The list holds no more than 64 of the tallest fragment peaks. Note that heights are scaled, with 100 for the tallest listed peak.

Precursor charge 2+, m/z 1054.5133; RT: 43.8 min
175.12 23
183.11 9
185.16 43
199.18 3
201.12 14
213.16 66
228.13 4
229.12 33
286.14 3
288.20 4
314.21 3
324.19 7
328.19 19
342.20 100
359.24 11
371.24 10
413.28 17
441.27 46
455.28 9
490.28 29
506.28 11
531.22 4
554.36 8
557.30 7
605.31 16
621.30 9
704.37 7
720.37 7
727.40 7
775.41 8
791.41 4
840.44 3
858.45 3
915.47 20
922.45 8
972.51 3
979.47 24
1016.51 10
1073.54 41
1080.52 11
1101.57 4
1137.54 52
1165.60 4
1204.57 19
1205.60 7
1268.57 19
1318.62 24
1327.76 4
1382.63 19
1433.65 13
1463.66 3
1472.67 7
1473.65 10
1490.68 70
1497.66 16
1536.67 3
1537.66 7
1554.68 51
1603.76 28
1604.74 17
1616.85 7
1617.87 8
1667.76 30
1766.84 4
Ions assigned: 175.12 (y1 +R), 288.20 (y2 +L), 359.24 (y3 +A), 490.28 (y4 +M), 605.31 (y5 +D), 704.37 (y6 +V), 775.41 (y7 +A), 922.45 (y8 +M(ox)), 979.47 (y9 +G), 1080.52 (y10 +T), 1137.54 (y11 +G), 1268.57 (y12 +M), 1382.63 (y13 +N), 1497.66 (y14 +D), 1554.68 (y15 +G), 1667.76 (y16 +L), 1766.84 (y17 +V), 213.16 (b2 +IV), 342.20 (b3 +E), 441.27 (b4 +V), 554.36 (b5 +L), 840.44 (b8 +GDN), 858.45 (y8-CH4SO), 915.47 (y9-CH4SO), 1016.51 (y10-CH4SO), 1073.54 (y11-CH4SO), 1318.62 (y13-CH4SO), 1433.65 (y14-CH4SO), 1490.68 (y15-CH4SO), 1536.67 (y15-H2O), 1537.66 (y15-NH3), 1603.76 (y16-CH4SO), 324.19 (b3-H2O), 185.16 (a2), 314.21 (a3), 413.28 (a4), 201.12 (int. VE-CO), 229.12 (int. VE), 286.14 (int. LGD), 328.19 (int. VEV)
What it could be:
* IVEVLGDNMGTGM(ox)AVDMALR (75%)
* IVEVLGDNMGTGMAVDM(ox)ALR (25%)

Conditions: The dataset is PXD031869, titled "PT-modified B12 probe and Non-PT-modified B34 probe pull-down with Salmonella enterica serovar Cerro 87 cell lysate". Sample species: Salmonella enterica subsp. enterica serovar Cerro. Streptavidin bead pull-down with biotinylated DNA probes, SDS-PAGE, in-gel trypsin digestion, Strata X desalting, nano-LC C18 (44 min gradient), Q Exactive HCD MS/MS, Mascot search. Recorded for this sample: strain: Cerro 87; material: cell lysate pull-down; medium: LB; treatment: PT-modified DNA probe B12 pull-down. Protein digestion was performed with trypsin. Measurements were performed with Q Exactive as the instrument.